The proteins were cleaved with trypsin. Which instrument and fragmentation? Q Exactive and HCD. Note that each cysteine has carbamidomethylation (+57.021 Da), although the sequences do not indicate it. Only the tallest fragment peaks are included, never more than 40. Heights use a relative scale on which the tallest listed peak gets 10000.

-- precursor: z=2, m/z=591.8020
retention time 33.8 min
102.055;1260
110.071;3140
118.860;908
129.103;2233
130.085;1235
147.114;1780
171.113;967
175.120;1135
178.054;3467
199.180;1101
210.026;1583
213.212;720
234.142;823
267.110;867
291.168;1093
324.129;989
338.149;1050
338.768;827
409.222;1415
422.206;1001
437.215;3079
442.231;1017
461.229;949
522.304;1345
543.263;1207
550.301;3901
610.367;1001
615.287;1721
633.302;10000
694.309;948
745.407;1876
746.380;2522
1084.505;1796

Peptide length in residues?
11 amino acid residues.

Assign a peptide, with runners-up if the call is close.
- LGEHIPNMGSK - 0.99

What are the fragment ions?
102.055 → Imm-E
110.071 → Imm-H
129.103 → y1-H2O
130.085 → y1-NH3
147.114 → y1
171.113 → b2
234.142 → y2
267.110 → internal-EH
291.168 → y3
324.129 → internal-GEH
409.222 → a4
422.206 → y4
437.215 → b4
442.231 → y8²⁺
522.304 → a5
550.301 → b5
615.287 → y6-H2O
633.302 → y6
746.380 → y7

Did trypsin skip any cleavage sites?
There are none.

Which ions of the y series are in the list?
y1, y2, y3, y4, y6, y7 and y8.

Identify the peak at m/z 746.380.
Peak at m/z 746.380, assigned y7: the last 7 residues (IPNMGSK), charge 1+.

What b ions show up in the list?
b2, b4 and b5.